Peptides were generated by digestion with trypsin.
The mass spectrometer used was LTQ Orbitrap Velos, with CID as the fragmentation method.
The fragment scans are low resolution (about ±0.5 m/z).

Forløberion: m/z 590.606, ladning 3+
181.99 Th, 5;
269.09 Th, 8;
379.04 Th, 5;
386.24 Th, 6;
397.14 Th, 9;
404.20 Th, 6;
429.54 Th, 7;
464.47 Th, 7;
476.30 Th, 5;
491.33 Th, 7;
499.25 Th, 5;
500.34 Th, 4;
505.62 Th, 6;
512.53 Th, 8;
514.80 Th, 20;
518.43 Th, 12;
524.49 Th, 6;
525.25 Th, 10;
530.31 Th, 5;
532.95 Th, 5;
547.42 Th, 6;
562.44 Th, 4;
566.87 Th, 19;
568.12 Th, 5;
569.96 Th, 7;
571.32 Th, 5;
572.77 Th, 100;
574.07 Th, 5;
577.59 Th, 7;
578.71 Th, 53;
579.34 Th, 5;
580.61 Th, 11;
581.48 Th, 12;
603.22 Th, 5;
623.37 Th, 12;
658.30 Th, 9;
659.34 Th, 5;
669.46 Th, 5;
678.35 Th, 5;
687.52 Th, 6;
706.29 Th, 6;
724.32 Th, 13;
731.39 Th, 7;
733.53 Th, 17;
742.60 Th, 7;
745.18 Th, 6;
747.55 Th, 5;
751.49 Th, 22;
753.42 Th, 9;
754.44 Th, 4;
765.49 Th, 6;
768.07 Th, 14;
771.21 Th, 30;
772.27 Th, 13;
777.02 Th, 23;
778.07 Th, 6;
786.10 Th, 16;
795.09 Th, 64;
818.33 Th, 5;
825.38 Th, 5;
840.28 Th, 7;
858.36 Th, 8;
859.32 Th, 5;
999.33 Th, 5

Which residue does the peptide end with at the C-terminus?
Tyrosine, symbol Y.

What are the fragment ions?
y1 = 181.99; y2 = 269.09; y3 = 397.14; b9-H2O++ = 514.80; y4 = 525.25; b10-H2O++ = 578.71; b11++ = 623.37; b5 = 658.30; b5 iso1 = 659.34; b12-H2O++ = 678.35; y6-H2O = 706.29; y6 = 724.32; b13++ = 751.49; b6-H2O = 753.42; b6-H2O iso1 = 754.44; b6 = 771.21; b6 iso1 = 772.27; b14-H2O++ = 786.10; b14++ = 795.09; y7 = 825.38; b7 = 858.36; b7 iso1 = 859.32; y9 = 999.33

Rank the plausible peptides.
FESFFLSSTQAQQSY
ID confidence: high, 99%